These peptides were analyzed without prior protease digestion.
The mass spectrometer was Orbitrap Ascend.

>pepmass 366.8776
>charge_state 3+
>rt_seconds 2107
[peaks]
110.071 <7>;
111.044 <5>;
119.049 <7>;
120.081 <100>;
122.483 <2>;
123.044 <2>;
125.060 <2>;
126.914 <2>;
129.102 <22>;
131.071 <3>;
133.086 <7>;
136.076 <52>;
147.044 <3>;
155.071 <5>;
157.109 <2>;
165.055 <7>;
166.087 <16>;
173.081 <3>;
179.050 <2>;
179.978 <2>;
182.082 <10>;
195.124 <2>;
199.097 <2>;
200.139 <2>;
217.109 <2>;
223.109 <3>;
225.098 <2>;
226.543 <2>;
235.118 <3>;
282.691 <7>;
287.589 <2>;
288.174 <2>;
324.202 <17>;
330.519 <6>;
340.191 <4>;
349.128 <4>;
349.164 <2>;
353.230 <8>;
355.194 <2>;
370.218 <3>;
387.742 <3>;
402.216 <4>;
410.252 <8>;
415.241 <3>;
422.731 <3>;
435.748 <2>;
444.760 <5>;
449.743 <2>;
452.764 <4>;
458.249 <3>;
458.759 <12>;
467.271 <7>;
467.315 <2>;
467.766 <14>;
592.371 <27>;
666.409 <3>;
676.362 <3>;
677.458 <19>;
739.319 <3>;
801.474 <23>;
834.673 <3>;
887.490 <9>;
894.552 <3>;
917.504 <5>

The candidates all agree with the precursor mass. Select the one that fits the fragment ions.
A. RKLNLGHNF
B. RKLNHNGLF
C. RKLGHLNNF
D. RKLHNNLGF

Answer: C
b and y ions that find a matching peak: 3 for A, 2 for B, 5 for C and 3 for D.

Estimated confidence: strong, 95%
Interpreted peaks:
y1 166.087
b5 592.371
b6 2+ 353.230
b7 2+ 410.252
b8 2+ 467.271
b5-NH3 2+ 288.174
b8-NH3 2+ 458.759
Imm-H 110.071
Imm-F 120.081